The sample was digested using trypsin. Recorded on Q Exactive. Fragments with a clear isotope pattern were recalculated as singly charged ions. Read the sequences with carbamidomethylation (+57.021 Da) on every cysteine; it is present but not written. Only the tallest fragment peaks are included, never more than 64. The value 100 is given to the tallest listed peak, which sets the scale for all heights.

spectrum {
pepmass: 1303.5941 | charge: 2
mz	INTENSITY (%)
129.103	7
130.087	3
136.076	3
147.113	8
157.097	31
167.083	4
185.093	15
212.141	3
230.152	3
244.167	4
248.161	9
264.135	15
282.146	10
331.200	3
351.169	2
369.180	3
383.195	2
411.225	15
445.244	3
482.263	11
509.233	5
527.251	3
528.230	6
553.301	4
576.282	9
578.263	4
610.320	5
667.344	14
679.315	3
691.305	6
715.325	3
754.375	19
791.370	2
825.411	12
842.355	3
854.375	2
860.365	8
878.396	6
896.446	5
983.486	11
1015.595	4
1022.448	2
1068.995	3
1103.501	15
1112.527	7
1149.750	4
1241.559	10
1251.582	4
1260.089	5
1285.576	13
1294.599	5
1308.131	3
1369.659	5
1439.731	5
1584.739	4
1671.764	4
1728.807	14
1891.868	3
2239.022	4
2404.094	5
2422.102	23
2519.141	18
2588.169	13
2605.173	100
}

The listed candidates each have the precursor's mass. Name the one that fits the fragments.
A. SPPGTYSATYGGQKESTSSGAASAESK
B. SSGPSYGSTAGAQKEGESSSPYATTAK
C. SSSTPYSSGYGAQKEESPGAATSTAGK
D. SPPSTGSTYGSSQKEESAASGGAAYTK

It is D, SPPSTGSTYGSSQKEESAASGGAAYTK.

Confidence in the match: secure, 99%
Assigned peaks:
147.113	y1
248.161	y2
411.225	y3
482.263	y4
553.301	y5
610.320	y6
667.344	y7
754.375	y8
825.411	y9
896.446	y10
983.486	y11
1112.527	y12
1241.559	y13
1369.659	y14
1584.739	y16
1671.764	y17
1728.807	y18
1891.868	y19
1068.995	y22++
2422.102	y25
2519.141	y26
1260.089	y26++
185.093	b2
282.146	b3
369.180	b4
527.251	b6
715.325	b8
878.396	b9
1022.448	b11
129.103	y1-H2O
130.087	y1-NH3
230.152	y2-H2O
2404.094	y25-H2O
1251.582	y26-NH3++
167.083	b2-H2O
264.135	b3-H2O
351.169	b4-H2O
509.233	b6-H2O
157.097	a2
1294.599	precursor-H2O++
383.195	internal PPST
136.076	imm Y